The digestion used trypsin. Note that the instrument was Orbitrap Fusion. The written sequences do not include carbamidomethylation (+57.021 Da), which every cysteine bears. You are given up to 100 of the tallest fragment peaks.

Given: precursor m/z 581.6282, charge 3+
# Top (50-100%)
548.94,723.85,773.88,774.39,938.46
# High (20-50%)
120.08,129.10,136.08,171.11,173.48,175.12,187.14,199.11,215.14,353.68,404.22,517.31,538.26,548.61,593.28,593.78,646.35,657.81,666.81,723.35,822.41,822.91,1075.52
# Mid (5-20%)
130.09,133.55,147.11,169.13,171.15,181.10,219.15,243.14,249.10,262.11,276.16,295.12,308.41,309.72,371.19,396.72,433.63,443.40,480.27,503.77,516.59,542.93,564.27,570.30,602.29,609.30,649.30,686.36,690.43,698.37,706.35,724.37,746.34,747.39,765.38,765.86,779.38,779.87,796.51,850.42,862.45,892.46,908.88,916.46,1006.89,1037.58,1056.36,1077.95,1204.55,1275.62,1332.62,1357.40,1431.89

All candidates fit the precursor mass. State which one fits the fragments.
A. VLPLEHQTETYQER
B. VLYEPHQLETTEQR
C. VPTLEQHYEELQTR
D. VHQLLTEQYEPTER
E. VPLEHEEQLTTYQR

Choice C, VPTLEQHYEELQTR. The b and y ion matches total 3 for A, 3 for B, 14 for C, 2 for D and 4 for E.

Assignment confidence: very strong, 99%
Assigned peaks: 175.12 [y1], 276.16 [y2], 404.22 [y3], 517.31 [y4], 646.35 [y5], 938.46 [y7], 1075.52 [y8], 538.26 [y8²⁺], 602.29 [y9²⁺], 1332.62 [y10], 666.81 [y10²⁺], 723.35 [y11²⁺], 773.88 [y12²⁺], 822.41 [y13²⁺], 548.61 [y13³⁺], 593.28 [y9-H2O²⁺], 593.78 [y9-NH3²⁺], 657.81 [y10-H2O²⁺], 765.38 [y12-NH3²⁺], 169.13 [a2], 706.35 [internal-PTLEQH], 136.08 [Y immonium], 548.94 [y13³⁺+i], 774.39 [y12²⁺+i], 822.91 [y13²⁺+i]